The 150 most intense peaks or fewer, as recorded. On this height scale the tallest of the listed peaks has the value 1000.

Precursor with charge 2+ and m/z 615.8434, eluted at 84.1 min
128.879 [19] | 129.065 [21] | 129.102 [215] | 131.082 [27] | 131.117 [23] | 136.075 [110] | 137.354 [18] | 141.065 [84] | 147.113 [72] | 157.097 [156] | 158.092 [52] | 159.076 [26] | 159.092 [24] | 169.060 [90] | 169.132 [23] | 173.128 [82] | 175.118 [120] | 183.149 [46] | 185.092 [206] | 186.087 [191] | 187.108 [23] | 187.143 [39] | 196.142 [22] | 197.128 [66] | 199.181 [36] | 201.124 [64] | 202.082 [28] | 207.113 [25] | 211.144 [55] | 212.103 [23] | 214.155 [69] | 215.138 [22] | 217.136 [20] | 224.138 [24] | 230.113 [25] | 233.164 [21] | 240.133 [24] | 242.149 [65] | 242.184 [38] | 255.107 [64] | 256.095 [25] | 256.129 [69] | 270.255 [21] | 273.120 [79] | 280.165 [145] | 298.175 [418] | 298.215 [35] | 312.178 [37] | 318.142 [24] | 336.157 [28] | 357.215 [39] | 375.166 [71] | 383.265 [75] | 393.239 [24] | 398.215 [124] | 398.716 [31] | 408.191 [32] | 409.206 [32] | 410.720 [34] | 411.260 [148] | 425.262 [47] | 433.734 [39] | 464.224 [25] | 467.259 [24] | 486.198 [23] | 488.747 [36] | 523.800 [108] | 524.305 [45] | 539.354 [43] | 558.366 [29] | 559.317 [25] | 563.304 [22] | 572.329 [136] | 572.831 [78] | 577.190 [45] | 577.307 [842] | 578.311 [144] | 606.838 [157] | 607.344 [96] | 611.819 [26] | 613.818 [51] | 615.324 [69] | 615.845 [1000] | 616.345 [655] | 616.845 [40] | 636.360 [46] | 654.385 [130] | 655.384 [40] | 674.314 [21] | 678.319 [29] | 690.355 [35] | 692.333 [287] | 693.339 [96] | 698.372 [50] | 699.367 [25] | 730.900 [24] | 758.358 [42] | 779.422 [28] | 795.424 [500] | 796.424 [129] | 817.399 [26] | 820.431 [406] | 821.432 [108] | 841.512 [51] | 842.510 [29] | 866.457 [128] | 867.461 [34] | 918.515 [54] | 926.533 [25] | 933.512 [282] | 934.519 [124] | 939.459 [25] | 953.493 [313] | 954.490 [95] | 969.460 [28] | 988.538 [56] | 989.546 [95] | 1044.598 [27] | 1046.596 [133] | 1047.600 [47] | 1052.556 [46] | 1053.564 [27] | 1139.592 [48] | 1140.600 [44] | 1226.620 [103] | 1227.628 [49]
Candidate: SPLLKDPASFR (prob. 0.99)
Calculated monoisotopic mass: 1229.6768 Da | Error: -3.7 ppm | Intensity explained: 59% | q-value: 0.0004 | Order not fixed by the main ion series: P7-F10
Labelled peaks: 175.118: y1 | 577.307: y5 | 692.333: y6 | 820.431: y7 | 410.720: y7 2+ | 933.512: y8 | 467.259: y8 2+ | 1046.596: y9 | 523.800: y9 2+ | 572.329: y10 2+ | 185.092: b2 | 298.175: b3 | 411.260: b4 | 539.354: b5 | 654.385: b6 | 158.092: y1-NH3 | 280.165: b3-H2O | 157.097: a2 | 383.265: a4 | 606.838: p-H2O 2+ | 615.845: p 2+ | 131.082: int AS-CO | 141.065: int AS-H2O | 159.076: int AS | 183.149: int PL-CO | 211.144: int PL | 242.184: int LK | 256.129: int PAS | 357.215: int LKD | 524.305: y9 2+ M+1 | 572.831: y10 2+ M+1 | 578.311: y5 M+1 | 607.344: p-H2O 2+ M+1 | 616.345: p 2+ M+1 | 616.845: p 2+ M+2 | 655.384: b6 M+1 | 693.339: y6 M+1 | 821.432: y7 M+1 | 934.519: y8 M+1 | 1047.600: y9 M+1

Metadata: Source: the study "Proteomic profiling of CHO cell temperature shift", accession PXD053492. The origin of the sample is Cricetulus griseus. The sample: strain: CHO-K1 (monoclonal antibody producing); material: cells; medium: SFM-II; treatment: 37 °C (no shift). enzyme=trypsin. For these measurements the instrument was Orbitrap Eclipse and fragmentation was done by HCD.